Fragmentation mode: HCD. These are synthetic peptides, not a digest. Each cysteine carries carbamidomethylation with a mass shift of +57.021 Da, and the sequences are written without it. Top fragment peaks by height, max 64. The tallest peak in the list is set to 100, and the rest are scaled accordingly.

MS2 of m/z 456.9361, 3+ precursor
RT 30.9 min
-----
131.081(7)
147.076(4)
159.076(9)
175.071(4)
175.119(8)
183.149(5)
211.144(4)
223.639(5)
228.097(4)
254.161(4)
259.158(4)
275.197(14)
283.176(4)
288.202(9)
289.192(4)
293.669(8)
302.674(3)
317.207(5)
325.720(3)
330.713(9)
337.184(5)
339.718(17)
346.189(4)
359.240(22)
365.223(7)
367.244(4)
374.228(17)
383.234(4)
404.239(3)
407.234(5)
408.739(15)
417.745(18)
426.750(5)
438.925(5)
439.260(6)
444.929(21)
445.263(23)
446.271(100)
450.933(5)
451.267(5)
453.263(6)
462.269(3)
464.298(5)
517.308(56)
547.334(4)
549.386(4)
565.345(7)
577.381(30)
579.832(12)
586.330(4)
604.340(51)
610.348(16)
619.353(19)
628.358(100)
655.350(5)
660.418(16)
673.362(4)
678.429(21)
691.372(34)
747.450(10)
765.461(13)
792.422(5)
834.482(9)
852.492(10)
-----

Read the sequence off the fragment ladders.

The precursor's neutral mass is 1367.786 Da, given m/z 456.9361 and charge 3+.

y ions: C-terminus first, starting mass water plus a proton (19.018):
y1 175.119: +156.101 = R
y2 288.202: +113.083 = L/I
y3 359.240: +71.038 = A
y4 446.271: +87.031 = S
y5 517.308: +71.037 = A
y6 604.340: +87.032 = S
y7 691.372: +87.032 = S
y8 792.422: +101.050 = T
Subtract the last y ion from the whole peptide (MH+): 576.37 = an unread stretch

b ladder as read from the N-terminus, with a proton (1.007) as the base:
b2 211.144: +210.137 = possibly L/I + P
b3 367.244: +156.100 = R
b4 464.298: +97.054 = P
b5 577.381: +113.083 = L/I
b6 678.429: +101.048 = T
b7 765.461: +87.032 = S
b8 852.492: +87.031 = S

What the steps support is [210.137 Da]RPLTSSASALR; they leave the rest open. I and L are not distinguished.

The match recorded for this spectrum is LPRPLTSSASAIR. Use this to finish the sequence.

Gap 210.137 -> LP (210.137)
Its calculated mass is 1367.788 Da, and the precursor gives 1367.786.

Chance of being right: 99%
Assigned peaks: 175.119 y1; 288.202 y2; 359.240 y3; 446.271 y4; 223.639 y4^2; 517.308 y5; 259.158 y5^2; 604.340 y6; 302.674 y6^2; 691.372 y7; 346.189 y7^2; 792.422 y8; 579.832 y11^2; 628.358 y12^2; 211.144 b2; 367.244 b3; 464.298 b4; 577.381 b5; 289.192 b5^2; 678.429 b6; 339.718 b6^2; 765.461 b7; 383.234 b7^2; 852.492 b8; 426.750 b8^2; 462.269 b9^2; 586.330 y6-H2O; 293.669 y6-H2O^2; 673.362 y7-H2O; 337.184 y7-H2O^2; 619.353 y12-H2O^2; 660.418 b6-H2O; 330.713 b6-H2O^2; 747.450 b7-H2O; 374.228 b7-H2O^2; 834.482 b8-H2O; 417.745 b8-H2O^2; 183.149 a2; 549.386 a5; 450.933 precursor-H2O^3; 131.081 SA-CO internal; 147.076 SS-CO internal; 159.076 SA internal; 175.071 SS internal; 254.161 PR internal; 565.345 PRPLT internal; 451.267 precursor-H2O^3 13C